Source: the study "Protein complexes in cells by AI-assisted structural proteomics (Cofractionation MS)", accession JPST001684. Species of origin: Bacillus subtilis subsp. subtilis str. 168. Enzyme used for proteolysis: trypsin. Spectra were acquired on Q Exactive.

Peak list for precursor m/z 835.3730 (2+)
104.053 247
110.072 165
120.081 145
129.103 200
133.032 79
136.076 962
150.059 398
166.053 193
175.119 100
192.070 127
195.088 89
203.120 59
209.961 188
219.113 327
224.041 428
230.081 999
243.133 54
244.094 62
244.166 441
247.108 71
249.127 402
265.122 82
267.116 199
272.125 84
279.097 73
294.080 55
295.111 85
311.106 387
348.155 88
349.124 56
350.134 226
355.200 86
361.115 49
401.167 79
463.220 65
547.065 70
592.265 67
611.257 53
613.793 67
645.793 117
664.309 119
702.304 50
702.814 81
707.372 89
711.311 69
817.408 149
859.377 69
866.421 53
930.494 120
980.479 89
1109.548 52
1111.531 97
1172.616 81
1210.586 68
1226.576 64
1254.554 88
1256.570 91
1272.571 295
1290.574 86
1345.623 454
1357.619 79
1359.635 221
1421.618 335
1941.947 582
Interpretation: YM[+15.9949]TGQTLHIDGGMVM
Reliability: strong, 90%
Elemental formula: C70H112N18O23S3
Matched intensity: 37%
Taxon: Bacillus subtilis
Observed mass: 1668.731 Da
Order not shown by the fragments: Y1-M2, T3-L7, H8-G12
Fragment annotation: 150.059: y1 +M, 249.127: y2 +V, 859.377: y8, 1359.635: y13, 311.106: b2 +YM[+15.9949], 1290.574: b12, 645.793: b12(2+), 1421.618: b13 +M, 711.311: b13(2+), 247.108: b2-64, 348.155: b3-64, 1226.576: b12-64, 1272.571: b12-18, 1357.619: b13-64, 702.304: b13-18(2+), 361.115: int(DGGM), 104.053: Imm-M, 110.072: Imm-H, 136.076: Imm-Y